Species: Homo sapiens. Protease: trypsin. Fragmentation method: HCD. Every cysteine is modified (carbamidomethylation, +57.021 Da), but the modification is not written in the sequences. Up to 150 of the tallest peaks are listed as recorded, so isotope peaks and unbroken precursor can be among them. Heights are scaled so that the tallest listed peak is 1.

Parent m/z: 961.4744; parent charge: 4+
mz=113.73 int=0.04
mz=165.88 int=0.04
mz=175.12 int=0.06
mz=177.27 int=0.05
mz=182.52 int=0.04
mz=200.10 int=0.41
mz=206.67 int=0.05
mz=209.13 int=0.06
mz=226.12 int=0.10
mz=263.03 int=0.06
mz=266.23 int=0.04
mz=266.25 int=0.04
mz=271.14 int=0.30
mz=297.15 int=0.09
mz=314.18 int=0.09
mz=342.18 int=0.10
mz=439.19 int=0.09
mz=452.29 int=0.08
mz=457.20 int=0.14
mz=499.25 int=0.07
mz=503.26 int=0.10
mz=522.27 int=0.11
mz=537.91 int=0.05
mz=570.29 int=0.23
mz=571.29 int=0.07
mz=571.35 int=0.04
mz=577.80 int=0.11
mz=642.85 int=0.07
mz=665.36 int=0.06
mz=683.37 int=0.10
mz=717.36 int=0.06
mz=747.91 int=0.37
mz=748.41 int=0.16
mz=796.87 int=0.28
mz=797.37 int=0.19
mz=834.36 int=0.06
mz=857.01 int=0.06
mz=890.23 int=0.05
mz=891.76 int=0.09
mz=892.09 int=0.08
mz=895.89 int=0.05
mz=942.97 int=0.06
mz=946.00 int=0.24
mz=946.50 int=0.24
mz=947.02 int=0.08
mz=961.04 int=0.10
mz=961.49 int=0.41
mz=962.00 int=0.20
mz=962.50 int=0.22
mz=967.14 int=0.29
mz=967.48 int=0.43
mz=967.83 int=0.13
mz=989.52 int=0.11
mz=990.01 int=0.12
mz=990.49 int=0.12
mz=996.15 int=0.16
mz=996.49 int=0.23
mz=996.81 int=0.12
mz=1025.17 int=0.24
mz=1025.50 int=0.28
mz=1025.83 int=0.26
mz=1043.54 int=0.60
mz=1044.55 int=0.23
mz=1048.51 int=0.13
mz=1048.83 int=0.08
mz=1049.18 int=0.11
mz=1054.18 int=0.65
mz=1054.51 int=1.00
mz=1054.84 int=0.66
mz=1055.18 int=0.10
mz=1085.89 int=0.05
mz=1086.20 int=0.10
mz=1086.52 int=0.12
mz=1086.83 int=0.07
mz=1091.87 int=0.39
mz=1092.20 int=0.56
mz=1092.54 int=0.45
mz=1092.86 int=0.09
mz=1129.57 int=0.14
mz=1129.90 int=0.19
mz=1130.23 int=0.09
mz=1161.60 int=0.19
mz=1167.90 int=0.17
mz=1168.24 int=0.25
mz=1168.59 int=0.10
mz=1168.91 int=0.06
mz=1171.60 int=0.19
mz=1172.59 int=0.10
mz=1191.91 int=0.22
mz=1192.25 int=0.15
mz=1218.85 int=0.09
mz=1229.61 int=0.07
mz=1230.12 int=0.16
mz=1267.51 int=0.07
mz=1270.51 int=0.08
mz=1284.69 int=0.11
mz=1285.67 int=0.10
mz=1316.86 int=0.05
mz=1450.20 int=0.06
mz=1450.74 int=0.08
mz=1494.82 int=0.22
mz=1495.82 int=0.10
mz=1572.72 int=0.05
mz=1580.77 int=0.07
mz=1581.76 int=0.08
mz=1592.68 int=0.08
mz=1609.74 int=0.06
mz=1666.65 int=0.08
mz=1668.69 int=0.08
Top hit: GAAAADLLSSSPESQHGGTQSPGGGQPLLQPTKVDAAEGR 90%
Modified residues: none; Chemical formula: C160H260N50O60; Error: -3.8 ppm; Intensity explained: 68%; Cleavages seen: 19 of 39; Taxon: Homo sapiens; Neutral mass: 3841.868 Da; Residues whose order the peaks leave open: G1-A3, P12-Q15, H16-Q20, P22-Q26, P27-L28, P31-K33, V34-D35, A36-G39
Peak annotations: 175.12 = y1 | 200.10 = b3 | 226.12 = QP internal | 271.14 = b4 | 314.18 = a5 | 342.18 = b5 | 439.19 = b6-H2O | 452.29 = QPLL internal | 457.20 = b6 | 503.26 = y5 | 522.27 = y10^2 | 570.29 = b7 | 571.29 = b7 iso1 | 577.80 = y11-NH3^2 | 642.85 = y12^2 | 665.36 = b8-H2O | 683.37 = b8 | 717.36 = y7 | 747.91 = y14^2 | 748.41 = y14^2 iso1 | 946.00 = y19^2 | 946.50 = y19^2 iso1 | 967.14 = y29^3 | 967.48 = y29^3 iso1 | 989.52 = y20^2 | 996.15 = y30^3 | 1025.17 = y31^3 | 1025.50 = y31^3 iso1 | 1025.83 = y31^3 iso2 | 1043.54 = y10 | 1044.55 = y10 iso1 | 1054.18 = y32^3 | 1054.51 = y32^3 iso1 | 1054.84 = y32^3 iso2 | 1055.18 = y32^3 iso3 | 1091.87 = y33^3 | 1092.20 = y33^3 iso1 | 1092.54 = y33^3 iso2 | 1092.86 = y33^3 iso3 | 1129.57 = y34^3 | 1129.90 = y34^3 iso1 | 1130.23 = y34^3 iso2 | 1167.90 = y35^3 | 1168.24 = y35^3 iso1 | 1168.59 = y35^3 iso2 | 1171.60 = y11 | 1229.61 = y25^2 | 1230.12 = y25^2 iso1 | 1284.69 = y12 | 1450.20 = y29^2 | 1494.82 = y14 | 1495.82 = y14 iso1 | 1580.77 = y32^2